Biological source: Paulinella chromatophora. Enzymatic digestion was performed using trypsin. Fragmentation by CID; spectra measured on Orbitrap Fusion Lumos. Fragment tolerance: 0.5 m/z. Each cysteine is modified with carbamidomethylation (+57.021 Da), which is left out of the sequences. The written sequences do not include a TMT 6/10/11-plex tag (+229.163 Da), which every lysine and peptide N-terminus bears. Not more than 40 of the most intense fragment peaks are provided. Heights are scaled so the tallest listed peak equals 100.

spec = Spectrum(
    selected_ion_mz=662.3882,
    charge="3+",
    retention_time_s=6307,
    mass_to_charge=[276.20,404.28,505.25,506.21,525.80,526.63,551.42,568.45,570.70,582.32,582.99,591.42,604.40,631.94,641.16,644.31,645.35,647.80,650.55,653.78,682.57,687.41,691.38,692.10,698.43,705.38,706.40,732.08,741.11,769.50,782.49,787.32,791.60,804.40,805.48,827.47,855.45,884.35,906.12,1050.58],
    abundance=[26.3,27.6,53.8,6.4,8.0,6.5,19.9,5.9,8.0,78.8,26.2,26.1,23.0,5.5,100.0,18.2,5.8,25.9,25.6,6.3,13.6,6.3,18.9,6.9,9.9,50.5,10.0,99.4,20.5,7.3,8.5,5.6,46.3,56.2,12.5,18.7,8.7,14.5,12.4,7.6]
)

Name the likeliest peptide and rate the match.
1. ELILEGPSIVTVTQTR (0.99)

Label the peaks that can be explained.
276.20,y2
404.28,y3
505.25,y4
506.21,y4 13C
525.80,b8-H2O^2
551.42,y10^2
570.70,y11-H2O^2
582.32,b9-H2O^2
591.42,b9^2
604.40,y5
631.94,b10-H2O^2
641.16,b10^2
644.31,y12^2
682.57,b11-H2O^2
687.41,y6-H2O
691.38,b11^2
698.43,b4
705.38,y6
706.40,y6 13C
732.08,b12-H2O^2
741.11,b12^2
782.49,b13-H2O^2
787.32,y7-NH3
791.60,b13^2
804.40,y7
805.48,y7 13C
827.47,b5
855.45,b14^2
906.12,b15^2
1050.58,b8-H2O

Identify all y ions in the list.
y2, y3, y4, y5, y6, y7, y10 and y12.